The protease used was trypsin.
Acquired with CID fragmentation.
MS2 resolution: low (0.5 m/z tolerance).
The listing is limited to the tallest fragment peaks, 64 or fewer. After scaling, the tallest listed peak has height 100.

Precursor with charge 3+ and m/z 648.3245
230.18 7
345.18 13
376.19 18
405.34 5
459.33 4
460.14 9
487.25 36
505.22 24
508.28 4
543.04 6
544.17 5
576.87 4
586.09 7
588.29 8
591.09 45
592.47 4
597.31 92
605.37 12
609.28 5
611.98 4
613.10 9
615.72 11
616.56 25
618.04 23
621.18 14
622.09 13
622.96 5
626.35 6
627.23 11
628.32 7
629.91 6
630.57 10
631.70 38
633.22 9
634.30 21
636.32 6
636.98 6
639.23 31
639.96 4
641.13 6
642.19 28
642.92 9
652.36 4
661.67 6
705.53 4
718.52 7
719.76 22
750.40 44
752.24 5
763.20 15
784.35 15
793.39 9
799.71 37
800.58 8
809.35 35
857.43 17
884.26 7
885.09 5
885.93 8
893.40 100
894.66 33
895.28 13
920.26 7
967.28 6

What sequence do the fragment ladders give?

The precursor at m/z 648.3245 with charge 3+ has a neutral mass of 1941.952 Da.

y-ion series, C-terminus onward, starting at 19.018 (water plus a proton):
y1 376.19: +357.17 = K(+229.16)
y2 505.22: +129.03 = E
y3 634.30: +129.08 = E
y4 763.20: +128.90 = E
MH+ exceeds the last y ion by 1179.76, corresponding to residues left unassigned

b series read N-terminus first; origin at a proton (1.007):
b1 345.18: +344.17 = D with the terminal +229.16
b2 508.28: +163.10 = Y
b3 621.18: +112.90 = L/I
b4 750.40: +129.22 = E
b6 967.28: +216.88 = a gap (could be C(+57.02) + G, in either order)

Given the precursor mass, the b ion at 967.28 and the y ion at 763.20 break bonds that are 213.49 apart: a gap (could be G + R, or N + V, in either order)

From these steps alone: [+229.1629]-DYLE[216.88 Da][213.49 Da]EEEK[+229.1629]. Each L may be isoleucine.

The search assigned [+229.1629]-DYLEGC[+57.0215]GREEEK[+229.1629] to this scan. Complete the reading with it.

216.88: GC[+57.0215], 217.052 by calculation
213.49: GR, 213.123 by calculation
The whole peptide comes to 1941.951 Da, against 1941.952 measured.

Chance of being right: 99%
Labelled peaks: b1 at 345.18, y1 at 376.19, y5++ at 460.14, y2 at 505.22, b2 at 508.28, b8++ at 591.09, y8++ at 597.31, b3 at 621.18, y3 at 634.30, y9++ at 661.67, y10++ at 718.52, b10++ at 719.76, b4 at 750.40, y4 at 763.20, b11++ at 784.35, y11++ at 799.71, b6 at 967.28